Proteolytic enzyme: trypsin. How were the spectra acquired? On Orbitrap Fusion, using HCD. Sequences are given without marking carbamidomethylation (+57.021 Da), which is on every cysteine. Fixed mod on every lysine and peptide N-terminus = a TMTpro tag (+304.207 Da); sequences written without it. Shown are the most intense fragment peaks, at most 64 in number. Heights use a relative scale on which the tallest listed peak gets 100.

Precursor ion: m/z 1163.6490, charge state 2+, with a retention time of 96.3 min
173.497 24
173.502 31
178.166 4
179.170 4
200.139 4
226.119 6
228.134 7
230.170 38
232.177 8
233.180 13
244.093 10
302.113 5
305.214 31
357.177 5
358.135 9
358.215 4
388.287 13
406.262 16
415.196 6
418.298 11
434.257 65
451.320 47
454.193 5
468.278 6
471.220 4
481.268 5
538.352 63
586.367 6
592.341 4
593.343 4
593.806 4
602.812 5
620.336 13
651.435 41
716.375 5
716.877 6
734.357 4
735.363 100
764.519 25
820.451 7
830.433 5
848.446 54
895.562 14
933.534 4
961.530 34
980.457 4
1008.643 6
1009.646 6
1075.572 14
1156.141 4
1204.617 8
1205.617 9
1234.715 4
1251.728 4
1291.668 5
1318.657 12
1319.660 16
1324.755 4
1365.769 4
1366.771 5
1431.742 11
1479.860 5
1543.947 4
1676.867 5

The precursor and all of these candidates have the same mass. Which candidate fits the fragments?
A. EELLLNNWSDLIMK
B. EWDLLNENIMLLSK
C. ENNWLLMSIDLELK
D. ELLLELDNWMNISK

Answer: B, EWDLLNENIMLLSK. Ion types: b and y; matched: 2 for A, 17 for B, 3 for C and 4 for D.

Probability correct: 99%
Fragment annotation:
| m/z | ion |
|---|---|
| 451.320 | y1 |
| 538.352 | y2 |
| 651.435 | y3 |
| 764.519 | y4 |
| 895.562 | y5 |
| 1008.643 | y6 |
| 1251.728 | y8 |
| 1365.769 | y9 |
| 434.257 | b1 |
| 620.336 | b2 |
| 735.363 | b3 |
| 848.446 | b4 |
| 961.530 | b5 |
| 1075.572 | b6 |
| 1204.617 | b7 |
| 1318.657 | b8 |
| 1431.742 | b9 |
| 830.433 | b4-H2O |
| 406.262 | a1 |
| 592.341 | a2 |
| 820.451 | a4 |
| 933.534 | a5 |
| 200.139 | internal LN-CO |
| 228.134 | internal LN |
| 244.093 | internal NE |
| 302.113 | internal WD |
| 357.177 | internal LNE |
| 358.135 | internal NEN |
| 358.215 | internal IML |
| 415.196 | internal WDL |
| 471.220 | internal LNEN |
| 305.214 | intact tag |
| 1009.646 | y6 iso1 |
| 1205.617 | b7 iso1 |
| 1319.660 | b8 iso1 |
| 1366.771 | y9 iso1 |